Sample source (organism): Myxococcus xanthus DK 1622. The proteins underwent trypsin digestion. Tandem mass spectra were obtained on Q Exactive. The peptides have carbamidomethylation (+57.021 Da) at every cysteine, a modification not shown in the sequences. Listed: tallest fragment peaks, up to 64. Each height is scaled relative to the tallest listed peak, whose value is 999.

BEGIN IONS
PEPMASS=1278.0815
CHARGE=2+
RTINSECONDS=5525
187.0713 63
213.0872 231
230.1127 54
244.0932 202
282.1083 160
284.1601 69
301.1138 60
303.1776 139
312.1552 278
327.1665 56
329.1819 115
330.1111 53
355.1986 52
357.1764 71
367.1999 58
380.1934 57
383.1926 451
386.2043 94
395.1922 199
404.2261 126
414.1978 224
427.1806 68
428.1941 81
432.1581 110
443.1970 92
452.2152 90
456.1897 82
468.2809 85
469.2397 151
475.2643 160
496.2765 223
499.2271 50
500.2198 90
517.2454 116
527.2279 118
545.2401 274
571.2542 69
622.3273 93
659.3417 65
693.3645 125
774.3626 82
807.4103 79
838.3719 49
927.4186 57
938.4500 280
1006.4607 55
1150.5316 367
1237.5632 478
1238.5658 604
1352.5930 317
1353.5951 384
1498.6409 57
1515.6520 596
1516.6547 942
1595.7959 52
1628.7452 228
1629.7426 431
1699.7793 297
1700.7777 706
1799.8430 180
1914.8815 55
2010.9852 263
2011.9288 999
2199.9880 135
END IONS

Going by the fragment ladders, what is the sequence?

The uncharged mass of the precursor at m/z 1278.0815 (2+) is 2554.148 Da.

The y-ion series, read from the C-terminus, with a start of 19.018 (water plus a proton):
y(n) 303.1776: +284.1598 = tentatively Q + R, order unknown
y(n) 404.2261: +101.0485 = T
y(n) 475.2643: +71.0382 = A
y(n) 622.3273: +147.0630 = F
y(n) 693.3645: +71.0372 = A
y(n) 807.4103: +114.0458 = N
y(n) 938.4500: +131.0397 = M
y(n) 1150.5316: +212.0816 = tentatively D + P, order unknown
y(n) 1237.5632: +87.0316 = S
y(n) 1352.5930: +115.0298 = D
y(n) 1515.6520: +163.0590 = Y
y(n) 1628.7452: +113.0932 = L/I
y(n) 1699.7793: +71.0341 = A
Last y -> MH+ (whole peptide): 855.38 = an unassigned stretch

With a proton (1.007) as the starting point, the b ladder from the N-terminus reads:
b(n) 187.0713: +186.0640 = tentatively W, or A + D, or E + G, order unknown
b(n) 244.0932: +57.0219 = G
b(n) 357.1764: +113.0832 = L/I
b(n) 414.1978: +57.0214 = G
b(n) 545.2401: +131.0423 = M
b(n) 927.4186: +382.1785 = an unassigned stretch

Between the cleavages of b 545.2401 and y 1699.7793, by the precursor mass: 311.14 = an unassigned stretch

Together the steps give [186.0640 Da]GLGM[311.14 Da]ALYDS[212.0816 Da]MNAFAT[284.1598 Da], with each open stretch written as its mass. I and L are not distinguished.

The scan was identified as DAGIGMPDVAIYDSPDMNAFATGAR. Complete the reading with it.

- DA: calculated 186.064, observed 186.0640
- PDV: calculated 311.148, observed 311.14
- PD: calculated 212.080, observed 212.0816
- GAR: calculated 284.160, observed 284.1598
Total: 2554.147 Da calculated, 2554.148 Da from the precursor.

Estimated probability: 0.99
What each peak is:
- b2, 187.0713
- internal ATG, 230.1127
- b3, 244.0932
- y3, 303.1776
- internal PDV, 312.1552
- a4, 329.1819
- b4, 357.1764
- internal PDVA, 383.1926
- a5, 386.2043
- y4, 404.2261
- b5, 414.1978
- internal DMNA, 432.1581
- internal MPDV, 443.1970
- y5, 475.2643
- internal PDVAI, 496.2765
- a6, 517.2454
- b6-H2O, 527.2279
- b6, 545.2401
- y6, 622.3273
- internal PDVAIY, 659.3417
- y7, 693.3645
- y8, 807.4103
- b9-H2O, 838.3719
- b10, 927.4186
- y9, 938.4500
- y11, 1150.5316
- y12, 1237.5632
- y12 13C, 1238.5658
- y13, 1352.5930
- y13 13C, 1353.5951
- y14-NH3, 1498.6409
- y14, 1515.6520
- y14 13C, 1516.6547
- y15, 1628.7452
- y15 13C, 1629.7426
- y16, 1699.7793